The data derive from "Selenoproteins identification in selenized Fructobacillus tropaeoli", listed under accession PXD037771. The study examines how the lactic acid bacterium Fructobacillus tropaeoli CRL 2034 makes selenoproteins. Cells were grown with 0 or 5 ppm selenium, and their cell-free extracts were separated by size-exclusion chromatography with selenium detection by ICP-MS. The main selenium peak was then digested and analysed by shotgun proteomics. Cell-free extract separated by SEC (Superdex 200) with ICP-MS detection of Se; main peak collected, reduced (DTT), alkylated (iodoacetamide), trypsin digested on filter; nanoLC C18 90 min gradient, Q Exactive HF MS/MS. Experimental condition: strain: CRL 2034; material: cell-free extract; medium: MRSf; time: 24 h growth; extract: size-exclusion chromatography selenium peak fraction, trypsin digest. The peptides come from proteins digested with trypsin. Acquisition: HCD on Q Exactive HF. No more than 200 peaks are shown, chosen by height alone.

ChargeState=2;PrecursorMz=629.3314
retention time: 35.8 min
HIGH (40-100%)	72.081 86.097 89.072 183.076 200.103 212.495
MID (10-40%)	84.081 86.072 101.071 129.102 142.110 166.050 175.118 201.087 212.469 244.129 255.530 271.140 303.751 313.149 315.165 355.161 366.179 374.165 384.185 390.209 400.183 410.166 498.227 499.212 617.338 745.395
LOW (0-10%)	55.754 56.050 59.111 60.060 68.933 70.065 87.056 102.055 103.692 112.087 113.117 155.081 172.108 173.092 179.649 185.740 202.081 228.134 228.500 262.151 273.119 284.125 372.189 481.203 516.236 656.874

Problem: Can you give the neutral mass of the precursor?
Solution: Evaluating 2 × (m/z − 1.00728) gives 1256.648 Da.

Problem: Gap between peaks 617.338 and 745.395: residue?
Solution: It works out to 128.057, which fits glutamine (Q) (residue mass 128.059).

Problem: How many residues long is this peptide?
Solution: 11 amino acid residues.

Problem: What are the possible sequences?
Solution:
#1 AQAEIQNIQSR | 99%

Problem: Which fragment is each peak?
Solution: 86.097 Imm-L/I, 87.056 Imm-N, 101.071 Imm-Q, 102.055 Imm-E, 112.087 Imm-R-NH3, 172.108 a2, 175.118 y1, 183.076 b2-NH3, 200.103 b2, 262.151 y2, 271.140 b3, 372.189 a4, 390.209 y3, 400.183 b4, 617.338 y5, 745.395 y6

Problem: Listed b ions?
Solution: b2, b3 and b4.

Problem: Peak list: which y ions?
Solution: y1, y2, y3, y5 and y6.

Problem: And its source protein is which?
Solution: Protein GrpE (grpE, A0ABM9MM34), residues 71 to 81.

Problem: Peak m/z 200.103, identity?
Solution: At m/z 200.103 the ion is b2, which denotes the first 2 residues (AQ), charge 1+.